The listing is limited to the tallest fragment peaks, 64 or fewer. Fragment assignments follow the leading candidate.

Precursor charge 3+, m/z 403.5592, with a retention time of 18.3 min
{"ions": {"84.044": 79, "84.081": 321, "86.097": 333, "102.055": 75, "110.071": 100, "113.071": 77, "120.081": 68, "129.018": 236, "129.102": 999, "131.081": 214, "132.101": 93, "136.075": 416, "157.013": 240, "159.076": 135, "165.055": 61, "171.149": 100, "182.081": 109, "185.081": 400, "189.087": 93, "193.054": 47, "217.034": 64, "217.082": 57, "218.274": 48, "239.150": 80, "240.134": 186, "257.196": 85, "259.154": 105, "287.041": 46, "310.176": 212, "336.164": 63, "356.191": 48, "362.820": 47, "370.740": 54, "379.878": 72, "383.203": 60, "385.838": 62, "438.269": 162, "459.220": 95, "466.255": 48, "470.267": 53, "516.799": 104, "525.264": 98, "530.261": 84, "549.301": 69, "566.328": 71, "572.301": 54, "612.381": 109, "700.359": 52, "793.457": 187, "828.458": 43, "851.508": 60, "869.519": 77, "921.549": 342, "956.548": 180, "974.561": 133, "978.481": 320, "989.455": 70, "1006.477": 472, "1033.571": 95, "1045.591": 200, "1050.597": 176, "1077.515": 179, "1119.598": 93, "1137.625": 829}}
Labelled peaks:
- Imm-E-H2O, 84.044
- Imm-K-NH3, 84.081
- Imm-L/I, 86.097
- Imm-E, 102.055
- a_2, 131.081
- Imm-Y, 136.075
- b_2, 159.076
- y_1, 182.081
- y_2, 310.176
- int NIQ, 356.191
- y_9+++, 379.878
- y_3, 438.269
- int SEKN, 459.220
- y_8-H2O++, 516.799
- b_5, 530.261
- y_4-NH3, 549.301
- y_4, 566.328
- y_6, 793.457
- y_7, 921.549
- y_8-NH3, 1033.571
- y_8, 1050.597
- y_9-H2O, 1119.598
- y_9, 1137.625
Peptide candidates:
- ASEKNIQKKY (very high)
Theoretical neutral mass: 1207.6561 Da
Error: -0.3 ppm
Matched intensity: 43%
Protein: GRIP and coiled-coil domain-containing protein 2 (GCC2, Q8IWJ2)
Residues: 286-295
Protein's organism: Homo sapiens
Order not fixed by the main ion series: none

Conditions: Sample organism: Homo sapiens. Enzyme: none (no digestion step). The instrument used was orbitrap.